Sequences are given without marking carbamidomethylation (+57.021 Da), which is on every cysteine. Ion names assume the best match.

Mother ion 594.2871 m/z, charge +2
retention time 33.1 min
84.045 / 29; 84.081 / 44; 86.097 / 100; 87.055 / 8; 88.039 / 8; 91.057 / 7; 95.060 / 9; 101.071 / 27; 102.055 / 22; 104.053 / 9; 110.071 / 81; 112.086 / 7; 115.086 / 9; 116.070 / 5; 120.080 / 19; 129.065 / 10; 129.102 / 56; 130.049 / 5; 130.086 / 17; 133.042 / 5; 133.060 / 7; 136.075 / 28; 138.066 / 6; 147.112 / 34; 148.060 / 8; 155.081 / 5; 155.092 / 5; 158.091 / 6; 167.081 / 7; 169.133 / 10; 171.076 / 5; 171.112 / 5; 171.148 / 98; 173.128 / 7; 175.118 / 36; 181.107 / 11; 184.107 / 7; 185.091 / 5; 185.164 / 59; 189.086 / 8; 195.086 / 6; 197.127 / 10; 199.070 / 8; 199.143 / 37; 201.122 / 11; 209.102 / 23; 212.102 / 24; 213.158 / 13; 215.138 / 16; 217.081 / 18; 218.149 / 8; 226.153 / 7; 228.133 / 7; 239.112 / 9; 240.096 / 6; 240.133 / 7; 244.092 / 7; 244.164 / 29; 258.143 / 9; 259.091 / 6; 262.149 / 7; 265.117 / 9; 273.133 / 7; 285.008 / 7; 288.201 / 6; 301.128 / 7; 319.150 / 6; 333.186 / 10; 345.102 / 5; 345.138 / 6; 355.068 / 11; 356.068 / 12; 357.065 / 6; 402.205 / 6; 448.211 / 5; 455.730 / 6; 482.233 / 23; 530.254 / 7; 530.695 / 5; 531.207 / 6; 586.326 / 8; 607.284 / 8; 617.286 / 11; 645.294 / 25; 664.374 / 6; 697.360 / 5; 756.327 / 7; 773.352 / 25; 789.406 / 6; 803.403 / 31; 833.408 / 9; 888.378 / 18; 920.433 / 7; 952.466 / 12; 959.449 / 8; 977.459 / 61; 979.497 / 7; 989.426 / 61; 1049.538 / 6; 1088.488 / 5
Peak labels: y1 (175.118) | y2 (262.149) | y4 (482.233) | y5 (645.294) | y6 (773.352) | y7 (888.378) | y8 (989.426) | y9 (1088.488) | b2 (199.143) | y1-NH3 (158.091) | y6-NH3 (756.327) | a2 (171.148) | internal-TDQ (345.138) | Imm-Q-NH3 (84.045) | Imm-D (88.039) | Imm-Q (101.071) | Imm-R-NH3 (112.086) | Imm-Y (136.075)
Candidates, best first:
- VVTDQYGYSR, 0.99
Monoisotopic mass: 1186.5619 Da
Precursor mass error: -1.9 ppm
Backbone bonds with an ion: 8 of 9
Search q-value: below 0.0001
From protein: tRNA selenocysteine-associated protein 1 (trnau1apb, A0A671VWB6)
Protein positions: 130-139
Residues the ladder does not order: G7-Y8

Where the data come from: The biological material was derived from Sparus aurata. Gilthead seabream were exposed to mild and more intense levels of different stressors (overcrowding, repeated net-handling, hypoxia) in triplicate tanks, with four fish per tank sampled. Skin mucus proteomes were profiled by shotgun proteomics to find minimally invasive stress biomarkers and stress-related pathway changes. Sample details: material: skin mucus; treatment: hypoxia. Protein cleavage by trypsin. The mass spectrometer was Q Exactive.